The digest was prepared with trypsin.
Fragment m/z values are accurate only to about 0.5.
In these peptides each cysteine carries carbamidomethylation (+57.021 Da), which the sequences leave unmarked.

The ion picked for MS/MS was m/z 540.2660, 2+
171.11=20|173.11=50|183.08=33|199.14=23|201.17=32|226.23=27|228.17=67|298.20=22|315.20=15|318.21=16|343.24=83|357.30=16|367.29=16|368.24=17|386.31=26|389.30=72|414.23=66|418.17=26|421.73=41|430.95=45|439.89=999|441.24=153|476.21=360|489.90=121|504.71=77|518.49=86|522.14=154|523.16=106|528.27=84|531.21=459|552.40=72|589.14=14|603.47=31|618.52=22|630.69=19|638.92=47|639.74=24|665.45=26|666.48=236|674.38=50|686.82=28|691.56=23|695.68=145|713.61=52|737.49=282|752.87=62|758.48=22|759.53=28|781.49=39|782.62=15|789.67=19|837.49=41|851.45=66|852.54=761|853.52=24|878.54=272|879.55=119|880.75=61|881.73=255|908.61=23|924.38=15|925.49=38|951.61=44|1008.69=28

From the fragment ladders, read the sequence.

The precursor at m/z 540.2660, charge 2+, has a neutral mass of 1078.517 Da.

y series, C-terminal end first, starting from the mass of water plus a proton (19.018):
y? 226.23: +207.21 = an unread stretch
y? 389.30: +163.07 = Y
y? 552.40: +163.10 = Y
y? 666.48: +114.08 = N
y? 737.49: +71.01 = A
y? 852.54: +115.05 = D
y? 951.61: +99.07 = V
y? 1008.69: +57.08 = G
Last y ion to MH+: 70.83 = A

The b series goes from the N-terminus, and its starting value is a proton (1.007):
b? 228.17: +227.16 = maybe A + R, or K/Q + V, or L/I + N; order not shown
b? 343.24: +115.07 = D
b? 414.23: +70.99 = A
b? 528.27: +114.04 = N
b? 925.49: +397.22 = an unread stretch
Difference between MH+ less water and the last b ion: 136.02 = an unread stretch

Between the cleavages of b 925.49 and y 226.23, by the precursor mass: 71.19 = A

Combined: AGVDANYYA<gap 136.02>. These steps give only the mass of each gap.

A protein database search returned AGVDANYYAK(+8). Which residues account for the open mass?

K(+8) accounts for the 136.02 gap (calc. 136.109).
Whole peptide: calculated 1078.517 Da, measured 1078.517.

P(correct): 99%
Fragment ions: 226.23 (y2), 389.30 (y3), 552.40 (y4), 666.48 (y5), 737.49 (y6), 852.54 (y7), 951.61 (y8), 476.21 (y8^2), 1008.69 (y9), 228.17 (b3), 343.24 (b4), 414.23 (b5), 528.27 (b6), 925.49 (b9), 674.38 (b7-NH3), 837.49 (b8-NH3), 386.31 (a5), 531.21 (precursor-H2O^2), 853.52 (y7+i)